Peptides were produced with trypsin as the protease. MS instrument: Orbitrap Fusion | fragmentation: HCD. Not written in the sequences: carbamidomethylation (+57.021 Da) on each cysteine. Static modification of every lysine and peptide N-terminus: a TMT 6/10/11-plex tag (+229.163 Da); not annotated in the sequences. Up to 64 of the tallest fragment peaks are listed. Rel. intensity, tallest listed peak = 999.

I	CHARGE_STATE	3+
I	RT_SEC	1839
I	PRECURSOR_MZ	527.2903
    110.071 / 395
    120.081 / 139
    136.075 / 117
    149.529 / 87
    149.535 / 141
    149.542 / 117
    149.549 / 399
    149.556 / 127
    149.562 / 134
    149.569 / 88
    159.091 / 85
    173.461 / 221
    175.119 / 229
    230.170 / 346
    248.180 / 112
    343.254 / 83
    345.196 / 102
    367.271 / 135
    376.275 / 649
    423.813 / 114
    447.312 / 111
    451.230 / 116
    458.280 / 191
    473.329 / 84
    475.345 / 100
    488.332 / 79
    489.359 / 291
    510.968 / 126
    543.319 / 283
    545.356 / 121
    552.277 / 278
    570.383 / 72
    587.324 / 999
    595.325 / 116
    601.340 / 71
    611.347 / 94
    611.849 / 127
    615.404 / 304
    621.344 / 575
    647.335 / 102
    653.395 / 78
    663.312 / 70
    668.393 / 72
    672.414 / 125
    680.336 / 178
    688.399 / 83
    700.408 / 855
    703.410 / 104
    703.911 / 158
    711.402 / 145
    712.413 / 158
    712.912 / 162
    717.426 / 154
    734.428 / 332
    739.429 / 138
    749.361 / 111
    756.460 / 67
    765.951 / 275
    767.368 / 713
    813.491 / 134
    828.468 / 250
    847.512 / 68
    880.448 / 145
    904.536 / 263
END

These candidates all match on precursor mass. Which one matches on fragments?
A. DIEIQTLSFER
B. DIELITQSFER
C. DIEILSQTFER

C, that is, DIEILSQTFER. Count the b and y ions that match: 8 for A, 9 for B and 11 for C.

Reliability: 99%
Assignments: 120.08 (immonium F) | 175.12 (y1) | 230.17 (intact tag) | 345.20 (b1) | 451.23 (y3) | 458.28 (b2) | 552.28 (y4) | 587.32 (b3) | 663.31 (y5-NH3) | 672.41 (a4) | 680.34 (y5) | 700.41 (b4) | 749.36 (y6-H2O) | 767.37 (y6) | 813.49 (b5) | 880.45 (y7)